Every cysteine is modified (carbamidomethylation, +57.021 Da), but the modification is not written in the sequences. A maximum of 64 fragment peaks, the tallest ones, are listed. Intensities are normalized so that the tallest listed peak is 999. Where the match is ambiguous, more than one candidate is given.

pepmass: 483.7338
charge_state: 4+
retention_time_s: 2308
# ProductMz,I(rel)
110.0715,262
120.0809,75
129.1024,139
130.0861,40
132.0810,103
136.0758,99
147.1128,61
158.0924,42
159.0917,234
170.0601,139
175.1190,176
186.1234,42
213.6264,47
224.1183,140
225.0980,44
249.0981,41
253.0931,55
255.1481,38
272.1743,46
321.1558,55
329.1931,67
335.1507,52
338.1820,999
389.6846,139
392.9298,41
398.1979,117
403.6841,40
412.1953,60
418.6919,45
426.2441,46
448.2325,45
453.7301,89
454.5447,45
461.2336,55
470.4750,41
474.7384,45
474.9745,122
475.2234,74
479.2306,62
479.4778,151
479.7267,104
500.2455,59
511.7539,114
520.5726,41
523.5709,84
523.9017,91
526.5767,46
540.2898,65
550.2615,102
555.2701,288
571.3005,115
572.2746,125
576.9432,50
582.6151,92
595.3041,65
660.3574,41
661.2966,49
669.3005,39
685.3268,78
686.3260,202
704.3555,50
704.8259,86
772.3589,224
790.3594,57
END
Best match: WLRDDHSTSRQPDYR
Estimated confidence: 0.99
PTMs: none; Monoisotopic mass: 1930.9034 Da; Precursor mass error: +1.4 ppm; Intensity explained: 56%; Bond coverage: 9 of 14; Protein: Periphilin-1 (Pphln1, Q8K2H1); Protein positions: 100-114; Neutral mass: 1930.906 Da
Fragment annotation: [(110.0715, "Imm-H"), (136.0758, "Imm-Y"), (158.0924, "y(1)-NH3"), (159.0917, "Imm-W"), (175.1190, "y(1)"), (225.0980, "HS internal"), (253.0931, "DH internal"), (272.1743, "a(2)"), (321.1558, "y(2)-NH3"), (335.1507, "b(5)-NH3++"), (338.1820, "y(2)"), (403.6841, "b(6)-NH3++"), (412.1953, "b(6)++"), (454.5447, "y(11)+++"), (461.2336, "y(7)++"), (479.2306, "p-H2O++++"), (479.4778, "p-NH3++++"), (479.7267, "p-NH3++++ iso1"), (500.2455, "LRDD internal"), (511.7539, "y(8)++"), (550.2615, "y(4)"), (555.2701, "y(9)++"), (571.3005, "b(4)"), (582.6151, "y(14)+++"), (661.2966, "y(5)-NH3"), (669.3005, "b(5)-NH3"), (686.3260, "b(5)")]

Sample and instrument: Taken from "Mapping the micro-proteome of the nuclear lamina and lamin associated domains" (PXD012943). Sample species: Mus musculus. Proteins were subjected to digestion with trypsin. How were the spectra acquired? On LTQ Orbitrap, using HCD.